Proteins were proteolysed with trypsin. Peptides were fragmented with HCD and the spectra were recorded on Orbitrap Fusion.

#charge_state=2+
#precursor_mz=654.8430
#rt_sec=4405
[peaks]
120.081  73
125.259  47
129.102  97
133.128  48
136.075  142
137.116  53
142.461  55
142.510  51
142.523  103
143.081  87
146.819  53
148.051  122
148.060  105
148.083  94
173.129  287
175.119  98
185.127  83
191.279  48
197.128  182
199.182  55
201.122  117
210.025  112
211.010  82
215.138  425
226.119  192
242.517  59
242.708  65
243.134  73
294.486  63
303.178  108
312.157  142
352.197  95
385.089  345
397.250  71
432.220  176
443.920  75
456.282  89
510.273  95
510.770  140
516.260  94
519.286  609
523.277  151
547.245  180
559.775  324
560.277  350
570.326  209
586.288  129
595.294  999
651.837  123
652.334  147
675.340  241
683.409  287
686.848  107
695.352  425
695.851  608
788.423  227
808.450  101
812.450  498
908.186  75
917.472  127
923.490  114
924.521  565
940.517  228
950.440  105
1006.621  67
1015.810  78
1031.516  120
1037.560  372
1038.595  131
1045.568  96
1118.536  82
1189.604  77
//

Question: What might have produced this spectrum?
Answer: VGDPQELNGITR(+10) - near certain

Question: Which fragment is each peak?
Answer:
* 129.102 = a2+
* 185.127 = y1+
* 456.282 = y4+
* 510.273 = y9-H2O++
* 510.770 = y9-NH3++
* 519.286 = y9++
* 570.326 = y5+
* 683.409 = y6+
* 812.450 = y7+
* 923.490 = y8-NH3+
* 940.517 = y8+
* 1037.560 = y9+

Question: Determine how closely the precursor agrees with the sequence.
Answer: The error is +0.4 ppm, given a calculated m/z of 654.8427.

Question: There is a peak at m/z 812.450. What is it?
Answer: The peak at m/z 812.450 is y7+: the last 7 residues (ELNGITR), charge 1+.